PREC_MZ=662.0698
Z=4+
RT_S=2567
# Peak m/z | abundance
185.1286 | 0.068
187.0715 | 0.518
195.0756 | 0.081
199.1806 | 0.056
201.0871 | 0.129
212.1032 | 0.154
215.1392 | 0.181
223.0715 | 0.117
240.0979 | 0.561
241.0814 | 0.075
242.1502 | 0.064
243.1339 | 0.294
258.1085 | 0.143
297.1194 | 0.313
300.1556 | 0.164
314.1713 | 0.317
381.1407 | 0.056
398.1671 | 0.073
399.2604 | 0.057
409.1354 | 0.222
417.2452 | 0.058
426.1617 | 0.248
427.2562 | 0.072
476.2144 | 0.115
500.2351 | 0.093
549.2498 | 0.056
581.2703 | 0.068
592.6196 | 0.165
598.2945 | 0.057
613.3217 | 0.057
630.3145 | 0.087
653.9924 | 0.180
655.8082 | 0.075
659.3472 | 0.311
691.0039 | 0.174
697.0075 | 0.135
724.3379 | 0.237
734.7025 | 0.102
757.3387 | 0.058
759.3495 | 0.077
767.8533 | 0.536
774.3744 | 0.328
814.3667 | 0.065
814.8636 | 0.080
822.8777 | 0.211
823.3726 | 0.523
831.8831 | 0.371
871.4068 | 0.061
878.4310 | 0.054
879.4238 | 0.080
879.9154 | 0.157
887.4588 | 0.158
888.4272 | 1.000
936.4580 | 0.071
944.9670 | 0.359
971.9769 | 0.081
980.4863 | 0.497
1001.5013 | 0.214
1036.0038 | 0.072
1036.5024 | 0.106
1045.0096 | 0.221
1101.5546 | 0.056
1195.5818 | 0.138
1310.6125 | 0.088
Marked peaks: 417.2452 y(3); 659.3472 y(5); 774.3744 y(6); 887.4588 y(7); 1001.5013 y(8); 1195.5818 y(10); 598.2945 y(10)++; 1310.6125 y(11); 655.8082 y(11)++; 724.3379 y(12)++; 767.8533 y(13)++; 831.8831 y(14)++; 888.4272 y(15)++; 592.6196 y(15)+++; 944.9670 y(16)++; 630.3145 y(16)+++; 980.4863 y(17)++; 653.9924 y(17)+++; 1045.0096 y(18)++; 697.0075 y(18)+++; 1101.5546 y(19)++; 734.7025 y(19)+++; 258.1085 b(2); 757.3387 b(7); 822.8777 b(15)++; 823.3726 y(14)-NH3++; 879.4238 y(15)-H2O++; 971.9769 y(17)-NH3++; 1036.0038 y(18)-H2O++; 1036.5024 y(18)-NH3++; 240.0979 b(2)-H2O; 241.0814 b(2)-NH3; 297.1194 b(3)-H2O; 426.1617 b(4)-H2O; 814.3667 b(15)-NH3++; 185.1286 AI internal; 187.0715 GE internal; 201.0871 EA internal; 215.1392 EL-CO internal; 242.1502 IQ internal; 243.1339 EL internal; 300.1556 GEL internal; 314.1713 LEA internal; 427.2562 LEAI internal; 814.8636 b(15)-NH3++ 13C; 879.9154 y(15)-H2O++ 13C
Sequences that fit:
1) EQGELEAIIQSHDGHNLDNQLER: 99%
Modified residues: none | Calculated monoisotopic mass: 2644.2477 Da | Error: +0.9 ppm | From protein: Energy-dependent translational throttle protein EttA (ettA, A0A6L9JRA0) | Taxon: Photorhabdus laumondii | Neutral mass: 2644.250 Da

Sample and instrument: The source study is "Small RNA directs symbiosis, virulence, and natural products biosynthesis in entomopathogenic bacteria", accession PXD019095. Sample: Photorhabdus laumondii. Protein digestion was performed with trypsin. The experiment used Q Exactive as its mass spectrometer.